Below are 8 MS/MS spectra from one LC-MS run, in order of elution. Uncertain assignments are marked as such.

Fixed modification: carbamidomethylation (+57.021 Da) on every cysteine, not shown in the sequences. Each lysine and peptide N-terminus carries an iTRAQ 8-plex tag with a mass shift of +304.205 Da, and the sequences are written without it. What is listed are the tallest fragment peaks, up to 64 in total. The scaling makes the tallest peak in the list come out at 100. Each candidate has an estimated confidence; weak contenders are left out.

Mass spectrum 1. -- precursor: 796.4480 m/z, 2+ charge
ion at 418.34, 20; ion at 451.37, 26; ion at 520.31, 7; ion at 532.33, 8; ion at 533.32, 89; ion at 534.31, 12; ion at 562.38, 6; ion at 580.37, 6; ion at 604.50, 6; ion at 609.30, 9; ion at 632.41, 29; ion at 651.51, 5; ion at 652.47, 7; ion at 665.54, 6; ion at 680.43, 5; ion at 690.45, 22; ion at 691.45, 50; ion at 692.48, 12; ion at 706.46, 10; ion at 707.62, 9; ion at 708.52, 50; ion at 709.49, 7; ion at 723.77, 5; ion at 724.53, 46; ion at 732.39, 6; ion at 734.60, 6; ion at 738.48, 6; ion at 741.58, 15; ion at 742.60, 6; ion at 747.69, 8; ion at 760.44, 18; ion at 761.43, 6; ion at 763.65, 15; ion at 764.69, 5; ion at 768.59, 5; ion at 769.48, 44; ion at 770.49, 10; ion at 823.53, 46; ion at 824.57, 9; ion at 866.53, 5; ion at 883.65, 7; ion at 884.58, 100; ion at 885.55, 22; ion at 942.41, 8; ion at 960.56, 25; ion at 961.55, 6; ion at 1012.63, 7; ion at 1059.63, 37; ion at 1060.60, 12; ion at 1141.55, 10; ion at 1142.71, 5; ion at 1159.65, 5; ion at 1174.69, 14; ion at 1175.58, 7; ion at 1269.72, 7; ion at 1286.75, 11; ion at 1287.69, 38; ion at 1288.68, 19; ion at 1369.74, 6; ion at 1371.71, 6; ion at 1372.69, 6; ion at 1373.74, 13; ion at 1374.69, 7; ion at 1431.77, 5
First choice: LDVHN(+0.98)QEK
Probability correct: 99%
Neutral mass: 1590.881 Da; Residues the ladder does not order: none
Peak identities: 418.34: b1, 451.37: y1, 533.32: b2, 534.31: b2 13C, 562.38: y2-H2O, 580.37: y2, 604.50: a3, 632.41: b3, 690.45: y3-H2O, 691.45: y3-NH3, 692.48: y3-NH3 13C, 708.52: y3, 709.49: y3 13C, 769.48: b4, 770.49: b4 13C, 823.53: y4, 824.57: y4 13C, 866.53: b5-H2O, 884.58: b5, 885.55: b5 13C, 960.56: y5, 961.55: y5 13C, 1012.63: b6, 1059.63: y6, 1060.60: y6 13C, 1141.55: b7, 1142.71: b7 13C, 1174.69: y7, 1175.58: y7 13C

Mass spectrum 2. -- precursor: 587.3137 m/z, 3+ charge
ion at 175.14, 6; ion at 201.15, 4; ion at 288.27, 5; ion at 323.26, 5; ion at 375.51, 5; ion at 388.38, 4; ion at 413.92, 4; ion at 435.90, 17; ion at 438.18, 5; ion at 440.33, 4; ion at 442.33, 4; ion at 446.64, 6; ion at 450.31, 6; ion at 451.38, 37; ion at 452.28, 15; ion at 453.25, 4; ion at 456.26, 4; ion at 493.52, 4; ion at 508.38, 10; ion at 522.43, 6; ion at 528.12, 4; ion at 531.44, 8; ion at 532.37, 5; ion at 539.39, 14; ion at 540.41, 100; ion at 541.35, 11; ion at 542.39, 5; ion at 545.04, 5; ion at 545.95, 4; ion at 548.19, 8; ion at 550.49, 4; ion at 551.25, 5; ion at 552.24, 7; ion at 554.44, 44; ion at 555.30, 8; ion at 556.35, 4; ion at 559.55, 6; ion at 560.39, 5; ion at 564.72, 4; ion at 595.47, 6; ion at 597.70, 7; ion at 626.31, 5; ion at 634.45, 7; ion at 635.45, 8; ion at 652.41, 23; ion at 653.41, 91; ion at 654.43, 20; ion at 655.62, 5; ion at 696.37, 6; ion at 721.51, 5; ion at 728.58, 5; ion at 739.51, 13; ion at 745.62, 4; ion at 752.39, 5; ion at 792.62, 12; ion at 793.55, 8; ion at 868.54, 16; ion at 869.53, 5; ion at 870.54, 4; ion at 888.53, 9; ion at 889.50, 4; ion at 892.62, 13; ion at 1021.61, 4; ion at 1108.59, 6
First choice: M(+15.99)SISEGT(-18.01)VSDK
Probability correct: 85%
Neutral mass: 1758.919 Da; Residues the ladder does not order: M1-S2, G6-V8, S9-D10
Peak identities: 451.38: y1, 539.39: b2, 554.44: b8++, 634.45: b3-H2O, 652.41: b3, 653.41: y3, 654.43: y3 13C, 721.51: b4-H2O, 739.51: b4, 868.54: b5, 869.53: b5 13C, 892.62: y6, 1021.61: y7, 1108.59: y8

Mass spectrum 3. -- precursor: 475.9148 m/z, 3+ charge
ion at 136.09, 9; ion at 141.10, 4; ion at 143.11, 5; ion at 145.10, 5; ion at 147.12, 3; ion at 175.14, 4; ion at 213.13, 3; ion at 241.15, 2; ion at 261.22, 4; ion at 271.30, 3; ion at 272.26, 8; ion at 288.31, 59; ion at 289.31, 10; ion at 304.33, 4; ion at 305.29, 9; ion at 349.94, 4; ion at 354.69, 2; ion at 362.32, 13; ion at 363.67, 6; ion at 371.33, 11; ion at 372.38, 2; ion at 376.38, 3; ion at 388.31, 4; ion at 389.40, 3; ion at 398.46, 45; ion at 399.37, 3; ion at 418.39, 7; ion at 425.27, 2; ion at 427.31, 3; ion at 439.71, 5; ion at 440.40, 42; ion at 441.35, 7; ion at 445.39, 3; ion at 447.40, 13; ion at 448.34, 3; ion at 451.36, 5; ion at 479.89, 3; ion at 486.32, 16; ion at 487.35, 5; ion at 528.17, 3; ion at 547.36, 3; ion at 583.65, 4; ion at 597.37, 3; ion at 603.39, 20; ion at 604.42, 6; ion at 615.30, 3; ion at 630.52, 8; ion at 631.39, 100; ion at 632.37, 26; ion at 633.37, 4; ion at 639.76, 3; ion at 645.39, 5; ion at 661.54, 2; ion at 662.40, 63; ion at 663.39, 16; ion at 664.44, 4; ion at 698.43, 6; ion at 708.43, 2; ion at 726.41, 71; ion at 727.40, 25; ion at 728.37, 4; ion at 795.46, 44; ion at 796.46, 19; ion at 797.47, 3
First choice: unassigned
Neutral mass: 1424.723 Da

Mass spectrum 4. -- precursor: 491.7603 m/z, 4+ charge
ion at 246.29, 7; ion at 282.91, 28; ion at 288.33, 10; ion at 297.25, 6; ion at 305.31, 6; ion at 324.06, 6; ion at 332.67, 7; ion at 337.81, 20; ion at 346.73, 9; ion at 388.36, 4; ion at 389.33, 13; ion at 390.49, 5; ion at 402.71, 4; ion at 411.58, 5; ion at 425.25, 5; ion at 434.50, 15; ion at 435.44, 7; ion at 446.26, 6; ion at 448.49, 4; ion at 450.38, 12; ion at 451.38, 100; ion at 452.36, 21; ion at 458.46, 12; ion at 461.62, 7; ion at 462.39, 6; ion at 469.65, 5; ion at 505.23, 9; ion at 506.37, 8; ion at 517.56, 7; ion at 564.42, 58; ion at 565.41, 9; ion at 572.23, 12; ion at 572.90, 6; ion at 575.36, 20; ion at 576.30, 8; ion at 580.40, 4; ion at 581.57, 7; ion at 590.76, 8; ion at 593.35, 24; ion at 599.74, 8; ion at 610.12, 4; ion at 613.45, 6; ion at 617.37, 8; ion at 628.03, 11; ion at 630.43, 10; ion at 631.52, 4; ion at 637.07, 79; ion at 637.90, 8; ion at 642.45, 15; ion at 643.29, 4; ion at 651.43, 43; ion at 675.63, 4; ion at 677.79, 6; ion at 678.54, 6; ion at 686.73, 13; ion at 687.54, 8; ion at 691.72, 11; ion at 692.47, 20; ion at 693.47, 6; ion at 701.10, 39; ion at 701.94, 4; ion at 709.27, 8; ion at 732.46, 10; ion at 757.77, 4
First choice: SNSVEM(+15.99)DW(+31.99)VLK
Probability correct: 80%
Neutral mass: 1963.012 Da
Peak identities: 282.91: y2++, 451.38: y1, 452.36: y1 13C, 564.42: y2, 572.23: y6++, 575.36: b3-H2O, 593.35: b3, 628.03: y7-H2O++, 637.07: y7++, 642.45: b8-H2O++, 651.43: b8++, 686.73: y8++, 692.47: b4, 693.47: b4 13C, 701.10: b9++

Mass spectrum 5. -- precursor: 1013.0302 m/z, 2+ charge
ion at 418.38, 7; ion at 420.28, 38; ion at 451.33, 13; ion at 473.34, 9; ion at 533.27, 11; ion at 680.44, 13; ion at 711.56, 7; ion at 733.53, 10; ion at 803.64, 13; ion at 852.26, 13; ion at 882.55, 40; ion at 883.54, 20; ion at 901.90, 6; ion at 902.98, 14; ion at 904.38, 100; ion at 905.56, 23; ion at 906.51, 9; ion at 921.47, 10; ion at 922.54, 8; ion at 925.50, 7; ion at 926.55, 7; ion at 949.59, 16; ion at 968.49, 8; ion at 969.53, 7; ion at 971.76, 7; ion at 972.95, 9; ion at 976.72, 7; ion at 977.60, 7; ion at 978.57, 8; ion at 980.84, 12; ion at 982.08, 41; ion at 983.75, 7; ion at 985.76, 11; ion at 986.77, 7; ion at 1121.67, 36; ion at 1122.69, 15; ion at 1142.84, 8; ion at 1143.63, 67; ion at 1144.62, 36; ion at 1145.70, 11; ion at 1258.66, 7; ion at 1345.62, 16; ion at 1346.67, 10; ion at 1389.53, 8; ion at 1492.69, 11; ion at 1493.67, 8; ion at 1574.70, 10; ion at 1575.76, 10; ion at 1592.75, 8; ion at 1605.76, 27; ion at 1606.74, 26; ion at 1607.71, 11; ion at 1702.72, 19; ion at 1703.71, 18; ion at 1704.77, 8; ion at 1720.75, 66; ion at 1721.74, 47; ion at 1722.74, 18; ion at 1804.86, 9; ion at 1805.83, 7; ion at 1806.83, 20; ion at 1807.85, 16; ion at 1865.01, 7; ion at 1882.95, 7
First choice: DLFSDGHSEFLK with a sodium ion in place of a proton (+21.982 Da); the site is not settled
Probability correct: 90%
Neutral mass: 2024.046 Da
Peak identities: 420.28: b1, 451.33: y1, 533.27: b2, 680.44: b3, 711.56: y3, 803.64: y11++, 882.55: b5, 883.54: b5 13C, 921.47: b6-H2O, 949.59: y5, 1143.63: y7, 1144.62: y7 13C, 1258.66: y8, 1345.62: y9, 1346.67: y9 13C, 1492.69: y10, 1493.67: y10 13C, 1574.70: b11, 1575.76: b11 13C, 1605.76: y11, 1606.74: y11 13C

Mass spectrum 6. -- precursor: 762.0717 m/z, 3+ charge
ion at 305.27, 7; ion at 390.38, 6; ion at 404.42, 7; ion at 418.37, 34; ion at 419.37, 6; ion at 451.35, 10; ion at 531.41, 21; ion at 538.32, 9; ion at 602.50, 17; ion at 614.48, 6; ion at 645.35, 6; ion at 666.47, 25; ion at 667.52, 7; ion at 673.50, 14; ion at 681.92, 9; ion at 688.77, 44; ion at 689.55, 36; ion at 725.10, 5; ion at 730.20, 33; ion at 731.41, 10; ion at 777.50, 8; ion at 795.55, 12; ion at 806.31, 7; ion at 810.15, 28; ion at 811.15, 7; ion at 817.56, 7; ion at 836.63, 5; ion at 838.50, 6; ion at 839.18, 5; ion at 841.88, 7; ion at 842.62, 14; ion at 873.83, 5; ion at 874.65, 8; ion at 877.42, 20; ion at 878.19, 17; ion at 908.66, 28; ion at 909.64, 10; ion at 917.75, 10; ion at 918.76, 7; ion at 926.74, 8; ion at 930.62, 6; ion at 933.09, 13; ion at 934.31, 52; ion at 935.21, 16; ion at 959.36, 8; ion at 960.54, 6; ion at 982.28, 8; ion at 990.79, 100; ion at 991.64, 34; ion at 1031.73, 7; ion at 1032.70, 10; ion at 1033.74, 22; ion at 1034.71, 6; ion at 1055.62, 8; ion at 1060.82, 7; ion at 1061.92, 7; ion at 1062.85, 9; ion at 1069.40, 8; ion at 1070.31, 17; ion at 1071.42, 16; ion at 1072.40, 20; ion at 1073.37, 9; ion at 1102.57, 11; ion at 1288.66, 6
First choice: LIAAYCSVGDIEGASK with a sodium ion in place of a proton (+21.982 Da) (unlocalised)
Probability correct: 90%
Neutral mass: 2283.193 Da
Peak identities: 305.27: y3++, 390.38: a1, 418.37: b1, 419.37: b1 13C, 451.35: y1, 531.41: b2, 538.32: y2, 602.50: b3, 666.47: y4, 667.52: y4 13C, 673.50: b4, 688.77: b10++, 725.10: y11++, 777.50: y5-H2O, 795.55: y5, 806.31: y12++, 810.15: b12++, 836.63: b5, 838.50: b13++, 841.88: y13++, 877.42: y14++, 908.66: y6 or b15-H2O++, 917.75: b15++, 934.31: y15++, 1055.62: a7, 1102.57: y8, 1288.66: y10

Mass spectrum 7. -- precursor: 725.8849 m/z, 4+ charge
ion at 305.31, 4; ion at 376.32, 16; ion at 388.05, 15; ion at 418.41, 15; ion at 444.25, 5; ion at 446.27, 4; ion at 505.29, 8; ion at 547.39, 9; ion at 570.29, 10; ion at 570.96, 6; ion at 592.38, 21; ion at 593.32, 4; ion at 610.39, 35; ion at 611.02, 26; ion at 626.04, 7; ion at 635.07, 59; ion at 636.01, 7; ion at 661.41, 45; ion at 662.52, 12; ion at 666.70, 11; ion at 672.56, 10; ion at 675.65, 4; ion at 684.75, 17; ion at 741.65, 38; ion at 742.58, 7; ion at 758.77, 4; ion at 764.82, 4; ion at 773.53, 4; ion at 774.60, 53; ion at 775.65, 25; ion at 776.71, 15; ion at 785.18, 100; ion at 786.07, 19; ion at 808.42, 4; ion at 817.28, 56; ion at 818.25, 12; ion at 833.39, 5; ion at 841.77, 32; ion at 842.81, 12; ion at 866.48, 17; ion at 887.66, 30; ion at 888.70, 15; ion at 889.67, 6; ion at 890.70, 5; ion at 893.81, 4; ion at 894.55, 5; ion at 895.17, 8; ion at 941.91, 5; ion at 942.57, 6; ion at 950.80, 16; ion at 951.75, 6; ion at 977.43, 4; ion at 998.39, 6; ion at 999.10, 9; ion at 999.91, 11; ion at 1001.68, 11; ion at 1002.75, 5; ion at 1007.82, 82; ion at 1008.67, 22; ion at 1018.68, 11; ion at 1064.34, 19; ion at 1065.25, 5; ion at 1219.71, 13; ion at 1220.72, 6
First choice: IENLLNW(+31.99)LSNVEKDSEGSGR
Probability correct: 90%
Neutral mass: 2899.510 Da; Residues the ladder does not order: E12-D14, G17-R20
Peak identities: 376.32: y4, 388.05: b4++, 418.41: b1, 505.29: y5, 547.39: b2, 592.38: y6, 593.32: y6 13C, 610.39: b7++, 635.07: y9++, 661.41: b3, 662.52: b3 13C, 684.75: y10++, 741.65: y11++, 774.60: b4, 775.65: b4 13C, 785.18: y12++, 817.28: b11++, 841.77: y13++, 887.66: b5, 888.70: b5 13C, 950.80: y14++, 1001.68: b6, 1002.75: b6 13C, 1007.82: y15++, 1064.34: y16++, 1219.71: b7, 1220.72: b7 13C

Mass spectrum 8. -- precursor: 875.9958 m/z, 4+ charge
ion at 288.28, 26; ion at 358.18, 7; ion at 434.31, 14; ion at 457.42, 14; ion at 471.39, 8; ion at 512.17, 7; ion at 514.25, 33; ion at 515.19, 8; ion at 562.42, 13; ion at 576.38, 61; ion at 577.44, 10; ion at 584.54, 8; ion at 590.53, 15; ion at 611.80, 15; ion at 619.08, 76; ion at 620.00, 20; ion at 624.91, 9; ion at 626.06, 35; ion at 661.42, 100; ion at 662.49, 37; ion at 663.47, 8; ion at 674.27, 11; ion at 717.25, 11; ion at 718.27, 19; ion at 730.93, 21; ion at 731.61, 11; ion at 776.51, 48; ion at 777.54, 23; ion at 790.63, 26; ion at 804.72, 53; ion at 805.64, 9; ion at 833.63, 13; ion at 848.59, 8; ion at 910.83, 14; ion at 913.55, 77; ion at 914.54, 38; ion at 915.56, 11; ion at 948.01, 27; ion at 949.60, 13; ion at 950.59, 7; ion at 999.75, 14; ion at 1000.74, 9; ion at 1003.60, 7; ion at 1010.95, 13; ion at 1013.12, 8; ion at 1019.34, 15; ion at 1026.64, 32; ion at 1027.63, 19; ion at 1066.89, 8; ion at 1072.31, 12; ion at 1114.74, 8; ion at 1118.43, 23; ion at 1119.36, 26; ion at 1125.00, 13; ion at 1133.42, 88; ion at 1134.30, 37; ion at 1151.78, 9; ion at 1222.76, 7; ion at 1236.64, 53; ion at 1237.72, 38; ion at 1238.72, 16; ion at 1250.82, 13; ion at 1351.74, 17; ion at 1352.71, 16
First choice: not identified
Neutral mass: 3499.954 Da

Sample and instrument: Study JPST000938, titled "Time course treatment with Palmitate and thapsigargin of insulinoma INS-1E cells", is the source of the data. Material from Rattus rattus was analysed. Recorded for this sample: material: INS-1E insulinoma cells; strain: INS-1E. The protease used was trypsin. Tandem mass spectra were obtained on LTQ Orbitrap Velos by means of CID fragmentation. Expect fragment mass errors of up to 0.5 m/z.